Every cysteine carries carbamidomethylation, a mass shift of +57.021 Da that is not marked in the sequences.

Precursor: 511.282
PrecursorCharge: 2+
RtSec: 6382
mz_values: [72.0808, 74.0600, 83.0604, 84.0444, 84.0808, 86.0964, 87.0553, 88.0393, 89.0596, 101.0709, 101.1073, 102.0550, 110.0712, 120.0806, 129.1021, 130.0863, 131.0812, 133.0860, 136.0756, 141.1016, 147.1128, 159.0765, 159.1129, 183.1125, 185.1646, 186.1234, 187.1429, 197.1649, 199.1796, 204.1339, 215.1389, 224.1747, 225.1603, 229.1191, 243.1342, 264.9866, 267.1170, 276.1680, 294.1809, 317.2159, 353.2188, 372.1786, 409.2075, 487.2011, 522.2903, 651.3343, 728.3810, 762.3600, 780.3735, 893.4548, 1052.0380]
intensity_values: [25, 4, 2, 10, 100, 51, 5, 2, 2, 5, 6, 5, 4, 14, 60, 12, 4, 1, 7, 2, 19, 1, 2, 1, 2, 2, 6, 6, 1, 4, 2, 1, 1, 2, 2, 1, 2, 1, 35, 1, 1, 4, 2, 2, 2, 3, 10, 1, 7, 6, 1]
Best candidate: KLEELDFK (confident, 99%)
Calculated monoisotopic mass: 1020.5492 Da
Bonds covered: 7 of 7
Neutral mass: 1020.549 Da
Residues the ladder does not order: none
Annotated peaks: imm. E-H2O (84.0444), imm. K-NH3 (84.0808), imm. L/I (86.0964), imm. D (88.0393), a1 (101.1073), imm. E (102.0550), imm. F (120.0806), y1-H2O (129.1021), y1-NH3 (130.0863), y1 (147.1128), b2-H2O (224.1747), b2-NH3 (225.1603), y2-H2O (276.1680), y2 (294.1809), b3-H2O (353.2188), internal LEE (372.1786), y3 (409.2075), internal EELD (487.2011), y4 (522.2903), y5 (651.3343), b6 (728.3810), y6-H2O (762.3600), y6 (780.3735), y7 (893.4548)

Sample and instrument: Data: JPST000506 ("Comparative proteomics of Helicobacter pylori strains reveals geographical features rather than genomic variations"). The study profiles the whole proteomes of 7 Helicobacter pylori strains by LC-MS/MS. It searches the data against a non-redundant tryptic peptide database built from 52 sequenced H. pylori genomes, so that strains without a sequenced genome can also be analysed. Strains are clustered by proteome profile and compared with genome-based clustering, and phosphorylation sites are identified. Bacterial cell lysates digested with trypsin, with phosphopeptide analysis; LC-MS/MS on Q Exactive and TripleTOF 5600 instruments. Sample details: organism: Helicobacter pylori. Peptides were generated by digestion with trypsin.